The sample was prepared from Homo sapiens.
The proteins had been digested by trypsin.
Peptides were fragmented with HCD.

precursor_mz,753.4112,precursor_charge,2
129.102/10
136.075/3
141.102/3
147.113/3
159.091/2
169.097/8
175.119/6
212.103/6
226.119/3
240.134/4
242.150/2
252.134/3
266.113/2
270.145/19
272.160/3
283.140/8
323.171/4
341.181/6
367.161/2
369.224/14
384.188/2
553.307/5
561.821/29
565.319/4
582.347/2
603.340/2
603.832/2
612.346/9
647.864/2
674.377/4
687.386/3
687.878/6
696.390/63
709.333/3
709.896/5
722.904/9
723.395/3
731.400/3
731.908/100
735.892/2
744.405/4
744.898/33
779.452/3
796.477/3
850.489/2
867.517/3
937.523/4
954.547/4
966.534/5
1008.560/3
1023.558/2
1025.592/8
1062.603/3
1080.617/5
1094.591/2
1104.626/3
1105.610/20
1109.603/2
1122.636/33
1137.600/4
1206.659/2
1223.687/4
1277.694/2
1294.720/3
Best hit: (carb)-APATPASATLGRPPR (0.99)
Modified residues: carbamylation on the N-terminus; Formula: C64H108N22O20; Precursor mass error: -2.1 ppm; Explained intensity: 65%; Cleavages seen: 11 of 14; Organism: Homo sapiens; Measured neutral mass: 1504.808 Da; Stretches of unproven order: T9-L10, G11-R12
Peak annotations:
y1	175.119
y3	369.224
y5	582.347
y7	796.477
y8	867.517
y9	954.547
y10	1025.592
y11	1122.636
y11^2	561.821
y12	1223.687
y12^2	612.346
y13	1294.720
y13^2	647.864
y14^2	696.390
b2	212.103
b3	283.140
b4	384.188
b12	1137.600
y5-NH3	565.319
y7-NH3	779.452
y8-NH3	850.489
y9-NH3	937.523
y10-NH3	1008.560
y11-H2O	1104.626
y11-NH3	1105.610
y11-NH3^2	553.307
y12-NH3	1206.659
y12-H2O^2	603.340
y12-NH3^2	603.832
y13-NH3	1277.694
y14-H2O^2	687.386
y14-NH3^2	687.878
a12	1109.603
prec-H2O^2	744.405
prec-NH3^2	744.898
int PA-CO	141.102
int PA	169.097
int PAT-H2O	252.134
int PAT	270.145
int TLG	272.160
int ATPA	341.181